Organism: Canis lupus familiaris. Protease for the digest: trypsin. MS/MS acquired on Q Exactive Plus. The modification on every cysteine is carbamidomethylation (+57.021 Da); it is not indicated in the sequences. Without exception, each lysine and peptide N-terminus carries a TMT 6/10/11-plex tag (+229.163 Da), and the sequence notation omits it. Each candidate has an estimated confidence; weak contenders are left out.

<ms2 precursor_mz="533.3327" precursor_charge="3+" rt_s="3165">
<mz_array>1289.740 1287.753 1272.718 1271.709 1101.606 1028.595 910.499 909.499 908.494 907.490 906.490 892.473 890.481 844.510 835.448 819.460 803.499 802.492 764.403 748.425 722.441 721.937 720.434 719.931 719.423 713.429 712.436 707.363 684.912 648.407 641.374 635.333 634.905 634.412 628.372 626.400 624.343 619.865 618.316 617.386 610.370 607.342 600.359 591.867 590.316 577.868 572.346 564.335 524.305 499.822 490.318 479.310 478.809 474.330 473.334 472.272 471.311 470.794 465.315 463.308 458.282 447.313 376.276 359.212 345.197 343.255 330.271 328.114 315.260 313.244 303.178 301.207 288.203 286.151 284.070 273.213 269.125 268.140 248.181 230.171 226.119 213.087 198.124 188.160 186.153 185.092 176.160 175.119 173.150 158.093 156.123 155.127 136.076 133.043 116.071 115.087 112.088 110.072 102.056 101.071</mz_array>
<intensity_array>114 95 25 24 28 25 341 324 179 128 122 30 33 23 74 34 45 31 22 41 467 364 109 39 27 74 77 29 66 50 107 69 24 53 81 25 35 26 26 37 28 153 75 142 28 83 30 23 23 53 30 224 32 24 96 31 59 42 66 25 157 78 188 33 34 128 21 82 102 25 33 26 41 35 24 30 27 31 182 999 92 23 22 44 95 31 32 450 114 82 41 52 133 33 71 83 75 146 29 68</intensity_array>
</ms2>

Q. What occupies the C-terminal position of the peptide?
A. R, that is, arginine.

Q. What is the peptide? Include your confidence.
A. LQEKPQIQR
Estimated confidence: 99%

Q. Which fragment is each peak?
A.
* 101.071 = imm. Q
* 102.056 = imm. E
* 112.088 = imm. R-NH3
* 158.093 = y1-NH3
* 175.119 = y1
* 230.171 = cleaved tag
* 286.151 = y2-NH3
* 303.178 = y2
* 315.260 = a1
* 343.255 = b1
* 470.794 = b4-NH3^2
* 471.311 = b2
* 479.310 = b4^2
* 499.822 = y6^2
* 564.335 = y7^2
* 591.867 = b6^2
* 600.359 = b3
* 619.865 = y8-NH3^2
* 624.343 = y5-NH3
* 628.372 = y8^2
* 641.374 = y5
* 648.407 = b7^2
* 712.436 = b8^2

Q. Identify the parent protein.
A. Pregnancy zone protein-like (LOC611458, A0A8P0NTM6), residues 1401 to 1409 (shared; other genes: 9).